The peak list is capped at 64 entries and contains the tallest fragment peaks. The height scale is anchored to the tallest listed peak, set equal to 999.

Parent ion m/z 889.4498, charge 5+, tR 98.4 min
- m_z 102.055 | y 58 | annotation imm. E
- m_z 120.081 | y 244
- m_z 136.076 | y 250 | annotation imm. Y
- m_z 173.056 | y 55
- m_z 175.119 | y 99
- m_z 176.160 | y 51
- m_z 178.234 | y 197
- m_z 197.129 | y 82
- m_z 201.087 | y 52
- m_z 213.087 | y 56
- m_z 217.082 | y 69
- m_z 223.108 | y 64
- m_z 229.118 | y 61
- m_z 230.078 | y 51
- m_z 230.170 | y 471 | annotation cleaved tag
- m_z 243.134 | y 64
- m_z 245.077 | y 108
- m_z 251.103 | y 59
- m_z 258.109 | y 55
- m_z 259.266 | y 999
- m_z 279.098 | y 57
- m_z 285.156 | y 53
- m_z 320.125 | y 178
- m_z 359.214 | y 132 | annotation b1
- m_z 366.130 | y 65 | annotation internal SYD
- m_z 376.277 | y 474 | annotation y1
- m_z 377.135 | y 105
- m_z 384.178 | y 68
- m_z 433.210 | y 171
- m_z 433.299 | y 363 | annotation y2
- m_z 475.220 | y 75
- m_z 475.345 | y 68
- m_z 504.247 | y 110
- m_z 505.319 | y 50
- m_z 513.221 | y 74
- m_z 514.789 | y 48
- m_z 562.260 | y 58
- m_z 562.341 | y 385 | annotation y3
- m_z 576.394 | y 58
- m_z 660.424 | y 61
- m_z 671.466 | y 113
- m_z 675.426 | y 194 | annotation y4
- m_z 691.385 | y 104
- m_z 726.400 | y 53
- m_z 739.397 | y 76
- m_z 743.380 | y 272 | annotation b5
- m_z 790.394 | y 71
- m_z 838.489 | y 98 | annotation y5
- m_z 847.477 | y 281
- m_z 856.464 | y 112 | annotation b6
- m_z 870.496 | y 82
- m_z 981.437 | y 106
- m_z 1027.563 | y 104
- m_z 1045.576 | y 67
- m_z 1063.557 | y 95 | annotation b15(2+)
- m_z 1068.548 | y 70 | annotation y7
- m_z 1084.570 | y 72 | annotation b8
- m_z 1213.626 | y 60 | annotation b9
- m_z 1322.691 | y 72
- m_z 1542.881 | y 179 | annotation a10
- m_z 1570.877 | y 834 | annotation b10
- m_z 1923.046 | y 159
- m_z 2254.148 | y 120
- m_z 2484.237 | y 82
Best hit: [+229.1629]-EPTADLLDEK[+229.1629]PQQSDETELGISYDEIDDYLEGK[+229.1629] (good, 90%)
Molecular formula: C185[13C]12H307N40[15N]3O72
Theoretical neutral mass: 4442.1997 Da
Precursor mass error: +2.9 ppm
Cleavages seen: 13 of 32
From protein: NH(3)-dependent NAD(+) synthetase (nadE, P08164)
Protein's organism: Bacillus subtilis
Residues whose order the peaks leave open: P2-D5, L7-D8, P11-D15, E16-I26

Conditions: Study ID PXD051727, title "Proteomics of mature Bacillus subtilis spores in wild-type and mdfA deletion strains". The analysed material came from Bacillus subtilis PY79. Sample conditions: strain: PY79; material: mature spores; extract: high pH reversed-phase peptide fraction; fraction: 1. Peptides were produced with trypsin as the protease. MS/MS acquired on Orbitrap Fusion.